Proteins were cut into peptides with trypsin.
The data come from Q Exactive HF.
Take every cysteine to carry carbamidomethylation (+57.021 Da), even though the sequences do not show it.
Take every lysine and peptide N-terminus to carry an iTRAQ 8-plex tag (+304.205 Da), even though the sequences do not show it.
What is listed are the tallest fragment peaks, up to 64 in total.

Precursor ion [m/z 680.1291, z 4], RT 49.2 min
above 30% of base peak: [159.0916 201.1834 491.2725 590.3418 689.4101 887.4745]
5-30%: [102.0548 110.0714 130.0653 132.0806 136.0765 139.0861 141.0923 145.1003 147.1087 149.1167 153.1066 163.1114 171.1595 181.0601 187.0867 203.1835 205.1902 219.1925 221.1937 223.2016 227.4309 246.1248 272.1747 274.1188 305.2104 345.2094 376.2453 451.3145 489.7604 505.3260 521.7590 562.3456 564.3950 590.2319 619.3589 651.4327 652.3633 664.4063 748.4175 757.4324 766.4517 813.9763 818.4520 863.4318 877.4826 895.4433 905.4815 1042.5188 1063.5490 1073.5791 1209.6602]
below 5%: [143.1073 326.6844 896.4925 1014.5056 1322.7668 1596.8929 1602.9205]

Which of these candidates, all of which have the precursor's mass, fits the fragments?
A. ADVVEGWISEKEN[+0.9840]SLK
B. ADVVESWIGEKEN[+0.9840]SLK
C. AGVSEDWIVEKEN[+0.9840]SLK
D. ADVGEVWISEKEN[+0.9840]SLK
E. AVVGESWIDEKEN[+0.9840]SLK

Option B: ADVVESWIGEKEN[+0.9840]SLK.

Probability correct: 0.99
Labelled peaks:
| m/z | ion |
|---|---|
| 451.3145 | y1 |
| 564.3950 | y2 |
| 651.4327 | y3 |
| 766.4517 | y4 |
| 664.4063 | y6++ |
| 757.4324 | y8++ |
| 813.9763 | y9++ |
| 376.2453 | b1 |
| 491.2725 | b2 |
| 590.3418 | b3 |
| 689.4101 | b4 |
| 818.4520 | b5 |
| 905.4815 | b6 |
| 877.4826 | y5-H2O |
| 748.4175 | y8-H2O++ |
| 887.4745 | b6-H2O |
| 562.3456 | a3 |
| 274.1188 | int(SW) |
| 102.0548 | imm E |
| 159.0916 | imm W |
| 305.2104 | tag ion |